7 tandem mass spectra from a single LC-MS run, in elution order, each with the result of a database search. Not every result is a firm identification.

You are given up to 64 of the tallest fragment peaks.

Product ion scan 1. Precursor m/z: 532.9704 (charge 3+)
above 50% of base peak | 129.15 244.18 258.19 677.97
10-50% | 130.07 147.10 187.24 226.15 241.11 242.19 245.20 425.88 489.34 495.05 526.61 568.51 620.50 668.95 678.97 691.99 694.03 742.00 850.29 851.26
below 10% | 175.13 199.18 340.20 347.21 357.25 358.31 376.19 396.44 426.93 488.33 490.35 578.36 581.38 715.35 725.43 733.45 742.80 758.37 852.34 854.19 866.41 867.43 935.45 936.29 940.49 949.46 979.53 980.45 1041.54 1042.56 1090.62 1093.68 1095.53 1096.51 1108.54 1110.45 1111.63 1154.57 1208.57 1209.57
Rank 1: LKDMELAHRELLK isolated at M+1 (confidence 99%)
Assigned peaks:
129.15,y1-H2O
147.10,y1
187.24,y3^2
340.20,b3-NH3
357.25,b3
488.33,b4
495.05,y12^3
526.61,precursor-H2O^3
620.50,y10^2
668.95,b11^2 or y11-H2O^2
677.97,y11^2
725.43,b12^2
742.00,y12^2
866.41,y7
979.53,y8
980.45,y8 iso1
1108.54,y9

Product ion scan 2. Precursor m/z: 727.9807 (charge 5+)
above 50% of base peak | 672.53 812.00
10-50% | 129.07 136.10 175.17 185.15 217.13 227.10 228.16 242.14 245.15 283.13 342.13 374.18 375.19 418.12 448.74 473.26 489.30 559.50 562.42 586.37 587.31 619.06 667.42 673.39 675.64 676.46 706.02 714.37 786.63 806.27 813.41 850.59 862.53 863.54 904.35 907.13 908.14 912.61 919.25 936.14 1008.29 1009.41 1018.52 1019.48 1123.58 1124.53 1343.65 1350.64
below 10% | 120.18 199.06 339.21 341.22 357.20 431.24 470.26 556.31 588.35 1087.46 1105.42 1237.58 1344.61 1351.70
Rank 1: LTRPGSSYFNLNPFEVLQIDPEVTDEEIKKR isolated at M+1 (confidence 80%); or something else (confidence 20%)
Assigned peaks:
120.18,imm F
136.10,imm Y
175.17,y1
431.24,y3
559.50,y9^2
562.42,b10^2
619.06,b11^2
672.53,y11^2
786.63,y13^2
850.59,y14^2
862.53,b15^2 or b8
907.13,y15^2
1018.52,y8
1019.48,y8 iso1
1105.42,b10-H2O
1123.58,b10
1343.65,y11
1344.61,y11 iso1
1350.64,b12
1351.70,b12 iso1

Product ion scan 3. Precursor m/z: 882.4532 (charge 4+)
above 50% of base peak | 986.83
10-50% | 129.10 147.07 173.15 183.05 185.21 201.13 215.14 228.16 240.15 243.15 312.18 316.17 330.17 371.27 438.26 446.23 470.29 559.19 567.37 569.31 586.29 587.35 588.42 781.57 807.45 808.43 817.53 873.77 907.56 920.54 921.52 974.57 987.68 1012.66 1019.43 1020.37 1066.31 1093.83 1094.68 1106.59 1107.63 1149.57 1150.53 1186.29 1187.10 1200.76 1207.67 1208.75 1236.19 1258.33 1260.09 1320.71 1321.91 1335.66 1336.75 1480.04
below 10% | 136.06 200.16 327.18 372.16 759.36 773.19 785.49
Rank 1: LEQVVPAFQDLVYGWNRHEVASVEGDPVIMK isolated at M+1 (confidence 80%); or LEQVVPAFQDLVYGWN[Deamidated]RHEVASVEGDPVIMK (confidence 10%)
A deamidated peptide is hard to tell from a heavier isotope of the unmodified one.
Assigned peaks for the leading candidate:
129.10,y1-H2O
136.06,imm Y
147.07,y1
215.14,a2
243.15,b2
371.27,b3
372.16,b3 iso1
470.29,b4
569.31,b5
587.35,y5
588.42,y5 iso1
759.36,y7
873.77,b15^2
986.83,y26^3
1012.66,y18^2 or b9

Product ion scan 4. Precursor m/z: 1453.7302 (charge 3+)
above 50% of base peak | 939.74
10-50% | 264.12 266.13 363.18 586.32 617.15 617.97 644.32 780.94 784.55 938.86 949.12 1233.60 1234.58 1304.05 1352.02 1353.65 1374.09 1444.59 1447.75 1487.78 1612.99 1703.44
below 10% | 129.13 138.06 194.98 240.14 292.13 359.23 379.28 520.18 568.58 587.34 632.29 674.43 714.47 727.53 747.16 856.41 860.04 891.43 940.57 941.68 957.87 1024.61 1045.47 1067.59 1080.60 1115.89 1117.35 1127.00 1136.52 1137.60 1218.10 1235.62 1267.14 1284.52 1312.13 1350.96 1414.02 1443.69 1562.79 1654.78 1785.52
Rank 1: QYATLDVYNPFETREPPPAYEPPAPAPLPPPSAPSLQPSR isolated at M+1 (confidence 65%); or QYATLDVYNPFETREPPPAYEPPAPAPLPPPSAPSLQ[Deamidated]PSR (confidence 5%); or something else (confidence 30%)
A deamidated peptide is hard to tell from a heavier isotope of the unmodified one.
Assigned peaks for the leading candidate:
264.12,a2
292.13,b2
359.23,y3
363.18,b3
520.18,y10^2
617.15,y12^2
784.55,y7
938.86,y19^2
939.74,y27^3
1136.52,y11
1218.10,y24^2
1233.60,y12
1234.58,y12 iso1
1374.09,b24^2
1443.69,y14
1447.75,precursor-H2O^3

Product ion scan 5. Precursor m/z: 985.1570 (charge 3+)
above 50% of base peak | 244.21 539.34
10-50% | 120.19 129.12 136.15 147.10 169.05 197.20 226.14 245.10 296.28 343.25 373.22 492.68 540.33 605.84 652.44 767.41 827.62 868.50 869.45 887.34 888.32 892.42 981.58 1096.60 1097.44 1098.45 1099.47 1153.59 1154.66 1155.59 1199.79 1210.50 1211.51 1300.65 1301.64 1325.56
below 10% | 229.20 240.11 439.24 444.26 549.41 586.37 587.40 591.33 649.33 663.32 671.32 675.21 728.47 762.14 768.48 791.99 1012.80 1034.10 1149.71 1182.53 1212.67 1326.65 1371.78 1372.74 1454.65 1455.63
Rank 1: N[Ammonia-loss]GAAGPHSPDPLLDEQAFGDLTDLPVVPK (confidence 65%); or something else (confidence 35%)
Assigned peaks:
120.19,imm F
129.12,y1-H2O
147.10,y1
226.14,b3 or y2-H2O
244.21,y2
343.25,y3
444.26,b10^2
492.68,b11^2
539.34,y5
540.33,y5 iso1
549.41,b12^2
605.84,b13^2
652.44,y6
663.32,b14^2
675.21,b8
767.41,y7
768.48,y7 iso1
791.99,b16^2
827.62,b17^2
868.50,y8
869.45,y8 iso1
887.34,b10
888.32,b10 iso1
981.58,y9
1034.10,y19^2
1096.60,y10
1097.44,b12
1098.45,b12 iso1
1153.59,y11
1154.66,y11 iso1
1182.53,a13
1210.50,b13
1211.51,b13 iso1
1300.65,y12
1301.64,y12 iso1
1325.56,b14
1326.65,b14 iso1
1371.78,y13
1372.74,y13 iso1
1454.65,b15
1455.63,b15 iso1

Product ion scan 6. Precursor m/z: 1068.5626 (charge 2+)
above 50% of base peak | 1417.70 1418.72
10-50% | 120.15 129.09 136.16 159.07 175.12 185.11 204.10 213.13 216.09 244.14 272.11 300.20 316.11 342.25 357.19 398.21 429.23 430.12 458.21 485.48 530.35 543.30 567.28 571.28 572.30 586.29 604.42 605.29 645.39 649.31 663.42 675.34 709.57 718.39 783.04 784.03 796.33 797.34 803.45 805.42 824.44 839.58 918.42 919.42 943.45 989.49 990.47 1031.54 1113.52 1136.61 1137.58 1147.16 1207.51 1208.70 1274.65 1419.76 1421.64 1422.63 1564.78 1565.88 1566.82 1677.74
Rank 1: AAEWLFPLAFSKEDELLR isolated at M+1 (confidence 99%)
Assigned peaks:
120.15,imm F
159.07,imm W
175.12,y1
244.14,a3
272.11,b3
458.21,b4
530.35,y4
543.30,a5
571.28,b5
572.30,b5 iso1
604.42,y10^2
645.39,y5
709.57,y12^2
718.39,b6
783.04,y13^2
803.45,b14^2
839.58,y14^2
989.49,y8
990.47,y8 iso1
1136.61,y9
1137.58,y9 iso1
1207.51,y10
1208.70,y10 iso1
1417.70,y12
1418.72,y12 iso1
1564.78,y13
1565.88,y13 iso1

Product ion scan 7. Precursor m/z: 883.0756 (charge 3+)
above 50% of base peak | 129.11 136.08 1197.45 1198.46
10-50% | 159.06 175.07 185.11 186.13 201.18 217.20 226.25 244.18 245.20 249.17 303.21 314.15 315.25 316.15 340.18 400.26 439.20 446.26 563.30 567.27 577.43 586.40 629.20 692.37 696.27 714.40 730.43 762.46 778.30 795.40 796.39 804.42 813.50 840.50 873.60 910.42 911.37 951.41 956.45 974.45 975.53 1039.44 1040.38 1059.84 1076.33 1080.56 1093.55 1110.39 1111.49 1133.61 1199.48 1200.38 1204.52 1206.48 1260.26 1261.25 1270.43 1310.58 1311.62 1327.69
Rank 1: VNWQSYLQGQMISAEDCEFIQR isolated at M+2 (confidence 85%); or something else (confidence 15%)
Assigned peaks:
136.08,imm Y
159.06,imm W
175.07,y1
186.13,a2
303.21,y2
400.26,b3
563.30,y4
692.37,y5
778.30,b6
795.40,y6
910.42,y7
911.37,y7 iso1
1039.44,y8
1040.38,y8 iso1
1059.84,y18^2
1076.33,b9
1110.39,y9
1111.49,y9 iso1
1197.45,y10
1198.46,y10 iso1
1204.52,b10
1310.58,y11
1311.62,y11 iso1

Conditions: The sample under study is from Homo sapiens. The digestion used trypsin. For these measurements the instrument was Orbitrap Fusion and fragmentation was done by HCD. Fragment masses are of low resolution, good to about 0.5 m/z.